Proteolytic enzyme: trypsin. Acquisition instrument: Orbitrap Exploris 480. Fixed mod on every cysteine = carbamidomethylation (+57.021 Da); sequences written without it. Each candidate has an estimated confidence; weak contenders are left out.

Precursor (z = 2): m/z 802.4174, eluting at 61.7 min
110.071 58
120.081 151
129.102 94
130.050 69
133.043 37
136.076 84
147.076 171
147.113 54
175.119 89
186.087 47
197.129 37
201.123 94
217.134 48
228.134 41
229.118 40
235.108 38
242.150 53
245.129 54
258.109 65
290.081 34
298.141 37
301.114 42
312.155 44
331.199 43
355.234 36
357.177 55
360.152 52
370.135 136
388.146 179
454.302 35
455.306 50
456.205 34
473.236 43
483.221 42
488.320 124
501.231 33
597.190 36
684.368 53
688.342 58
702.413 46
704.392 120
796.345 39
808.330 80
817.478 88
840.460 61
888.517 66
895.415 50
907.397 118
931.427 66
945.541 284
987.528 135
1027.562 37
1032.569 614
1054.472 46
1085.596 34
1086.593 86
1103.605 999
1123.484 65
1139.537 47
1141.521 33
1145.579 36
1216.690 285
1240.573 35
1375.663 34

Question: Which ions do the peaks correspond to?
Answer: 175.12 (y1 +R); 488.32 (y4 +SLI); 704.39 (y6 +TD); 817.48 (y7 +I); 888.52 (y8 +A); 945.54 (y9 +G); 1032.57 (y10 +S); 1103.61 (y11 +A); 1216.69 (y12 +I); 388.15 (b5); 501.23 (b6 +I); 1085.60 (y11-H2O); 370.14 (b5-H2O); 483.22 (b6-H2O); 360.15 (a5); 473.24 (a6); 186.09 (GGA internal); 201.12 (SL internal); 242.15 (GAI internal); 301.11 (DGGA internal)

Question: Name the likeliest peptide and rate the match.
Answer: SDGGAIASGAITDSLIR (99%)

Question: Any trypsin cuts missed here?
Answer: None were missed.

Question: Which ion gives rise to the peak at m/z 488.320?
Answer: The signal at m/z 488.320 is annotated y4: the last 4 residues (SLIR), charge 1+.

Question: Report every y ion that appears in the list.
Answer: y1, y4, y6, y7, y8, y9, y10, y11 and y12.

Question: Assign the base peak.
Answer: m/z 1103.605 is y11: the last 11 residues (ASGAITDSLIR), charge 1+.